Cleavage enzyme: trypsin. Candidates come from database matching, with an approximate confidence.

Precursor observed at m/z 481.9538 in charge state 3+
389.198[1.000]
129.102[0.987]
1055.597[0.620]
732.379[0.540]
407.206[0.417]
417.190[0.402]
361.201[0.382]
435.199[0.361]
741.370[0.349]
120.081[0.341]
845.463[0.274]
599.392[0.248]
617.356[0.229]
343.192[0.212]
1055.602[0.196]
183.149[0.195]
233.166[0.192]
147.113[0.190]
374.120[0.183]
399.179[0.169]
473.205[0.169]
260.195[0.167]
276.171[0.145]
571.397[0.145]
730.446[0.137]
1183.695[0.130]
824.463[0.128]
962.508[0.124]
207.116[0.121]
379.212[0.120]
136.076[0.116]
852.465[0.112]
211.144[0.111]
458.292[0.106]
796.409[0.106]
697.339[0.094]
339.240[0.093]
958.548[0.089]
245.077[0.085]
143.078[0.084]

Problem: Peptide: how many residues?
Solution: 12 residues.

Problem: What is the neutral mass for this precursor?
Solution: First m/z − 1.00728, then × 3: 1442.840 Da.

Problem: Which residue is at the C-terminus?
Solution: Lysine [K].

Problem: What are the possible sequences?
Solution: {"LFKPIIDEEVLK": 0.99}

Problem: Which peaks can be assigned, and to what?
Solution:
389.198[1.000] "n/a"
129.102[0.987] "y1-18"
1055.597[0.620] "y9"
732.379[0.540] "y6"
407.206[0.417] "n/a"
417.190[0.402] "n/a"
361.201[0.382] "n/a"
435.199[0.361] "n/a"
741.370[0.349] "n/a"
120.081[0.341] "F immonium"
845.463[0.274] "y7"
599.392[0.248] "b5"
617.356[0.229] "y5"
343.192[0.212] "n/a"
1055.602[0.196] "n/a"
183.149[0.195] "n/a"
233.166[0.192] "a2"
147.113[0.190] "y1"
374.120[0.183] "int(DEE)"
399.179[0.169] "n/a"
473.205[0.169] "n/a"
260.195[0.167] "y2"
276.171[0.145] "n/a"
571.397[0.145] "a5"
730.446[0.137] "n/a"
1183.695[0.130] "y10"
824.463[0.128] "n/a"
962.508[0.124] "n/a"
207.116[0.121] "n/a"
379.212[0.120] "n/a"
136.076[0.116] "n/a"
852.465[0.112] "n/a"
211.144[0.111] "n/a"
458.292[0.106] "n/a"
796.409[0.106] "n/a"
697.339[0.094] "int(PIIDEE)"
339.240[0.093] "int(KPI)"
958.548[0.089] "y8"
245.077[0.085] "n/a"
143.078[0.084] "n/a"